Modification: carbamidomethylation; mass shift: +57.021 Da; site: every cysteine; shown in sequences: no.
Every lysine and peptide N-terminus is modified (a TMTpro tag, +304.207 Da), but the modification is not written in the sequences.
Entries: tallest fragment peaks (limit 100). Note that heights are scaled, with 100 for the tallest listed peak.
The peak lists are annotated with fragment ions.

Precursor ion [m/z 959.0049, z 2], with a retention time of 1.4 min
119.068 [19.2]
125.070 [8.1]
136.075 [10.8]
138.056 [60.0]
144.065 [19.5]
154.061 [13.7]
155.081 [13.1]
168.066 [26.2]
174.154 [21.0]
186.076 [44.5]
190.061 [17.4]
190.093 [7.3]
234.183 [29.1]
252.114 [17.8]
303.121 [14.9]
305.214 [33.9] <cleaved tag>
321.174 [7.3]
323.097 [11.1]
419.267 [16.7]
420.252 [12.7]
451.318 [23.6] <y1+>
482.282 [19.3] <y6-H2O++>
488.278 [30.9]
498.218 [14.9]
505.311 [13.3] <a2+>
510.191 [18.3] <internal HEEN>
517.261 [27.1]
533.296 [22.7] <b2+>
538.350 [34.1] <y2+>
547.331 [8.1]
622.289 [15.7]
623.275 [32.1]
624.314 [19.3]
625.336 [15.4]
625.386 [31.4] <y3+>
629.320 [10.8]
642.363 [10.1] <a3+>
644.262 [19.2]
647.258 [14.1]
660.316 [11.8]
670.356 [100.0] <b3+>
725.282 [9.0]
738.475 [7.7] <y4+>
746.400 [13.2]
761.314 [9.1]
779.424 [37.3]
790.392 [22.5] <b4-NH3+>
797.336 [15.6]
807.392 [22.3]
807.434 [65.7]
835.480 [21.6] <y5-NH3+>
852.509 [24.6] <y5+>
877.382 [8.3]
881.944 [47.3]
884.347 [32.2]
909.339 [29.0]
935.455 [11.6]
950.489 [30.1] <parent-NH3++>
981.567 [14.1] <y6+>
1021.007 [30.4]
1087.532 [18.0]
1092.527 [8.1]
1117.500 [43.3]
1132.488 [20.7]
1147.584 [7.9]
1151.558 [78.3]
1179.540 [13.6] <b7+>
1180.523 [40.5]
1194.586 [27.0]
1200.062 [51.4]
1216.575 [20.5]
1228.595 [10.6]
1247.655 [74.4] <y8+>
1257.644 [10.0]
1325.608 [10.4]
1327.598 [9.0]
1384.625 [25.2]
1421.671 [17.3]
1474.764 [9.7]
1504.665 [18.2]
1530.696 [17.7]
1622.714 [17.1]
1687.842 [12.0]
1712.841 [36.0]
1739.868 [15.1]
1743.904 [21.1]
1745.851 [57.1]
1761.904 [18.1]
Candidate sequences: {"NNHHEENISSK": "99%"}
PTMs: only the fixed ones
Elemental formula: C68[13C]14H131N21[15N]4O27
Cleavages seen: 8 of 10
Order taken from the database: N1-N2, H4-E5

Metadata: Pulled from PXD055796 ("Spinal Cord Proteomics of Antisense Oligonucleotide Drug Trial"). organism=Homo sapiens. The sample: run type: fraction series; material: spinal cord tissue; extract: high-pH reversed-phase peptide fraction; fraction: 56. The protease here was trypsin. Recorded with HCD fragmentation (instrument: Orbitrap Astral).